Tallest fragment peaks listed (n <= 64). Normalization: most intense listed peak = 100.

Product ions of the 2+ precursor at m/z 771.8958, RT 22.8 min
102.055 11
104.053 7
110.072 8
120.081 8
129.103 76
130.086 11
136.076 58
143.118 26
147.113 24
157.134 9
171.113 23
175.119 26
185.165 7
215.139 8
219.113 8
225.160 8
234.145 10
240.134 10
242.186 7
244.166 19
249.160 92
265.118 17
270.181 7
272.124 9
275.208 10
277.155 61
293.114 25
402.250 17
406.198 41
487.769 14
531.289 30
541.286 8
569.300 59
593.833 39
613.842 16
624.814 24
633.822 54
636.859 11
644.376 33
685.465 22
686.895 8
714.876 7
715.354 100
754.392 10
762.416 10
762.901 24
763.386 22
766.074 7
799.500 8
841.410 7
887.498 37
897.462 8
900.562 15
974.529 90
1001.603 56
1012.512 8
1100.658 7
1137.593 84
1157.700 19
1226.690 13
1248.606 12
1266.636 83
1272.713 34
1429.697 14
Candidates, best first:
1. IYEYSDKLENIR | 0.99
Modified residues: none
Formula: C69H107N17O23
Calculated mass: 1541.7726 Da
Error: +2.9 ppm
Matched intensity: 61%
Bond coverage: 9 of 11
From protein: Conserved hypothetical archaeal protein (MMP0465, Q6M008)
Neutral mass: 1541.777 Da
Stretches of unproven order: D6-K7, N10-I11
Ion assignments: 715.354 [y11^2+], 249.160 [a2], 974.529 [y8], 1137.593 [y9], 1266.636 [y10], 277.155 [b2], 569.300 [y9^2+], 136.076 [Imm-Y], 633.822 [y10^2+], 406.198 [b3], 887.498 [y7], 644.376 [y5], 531.289 [y4], 175.119 [y1], 293.114 [internal YE], 624.814 [y10-H2O^2+], 763.386 [p-NH3^2+], 265.118 [internal YE-CO], 402.250 [y3], 1429.697 [y11], 487.769 [y8^2+], 102.055 [Imm-E], 242.186 [internal KL]

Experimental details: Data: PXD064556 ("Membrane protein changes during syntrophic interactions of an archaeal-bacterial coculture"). Species in the dataset: Nitratidesulfovibrio vulgaris str. Hildenborough and Methanococcus maripaludis S2. Experimental condition: treatment: monoculture; material: whole cells; medium: CCMA medium, anaerobic, 37 °C; time: stationary phase. The sample was digested using trypsin. Instrument: Orbitrap Exploris 480; fragmentation: HCD.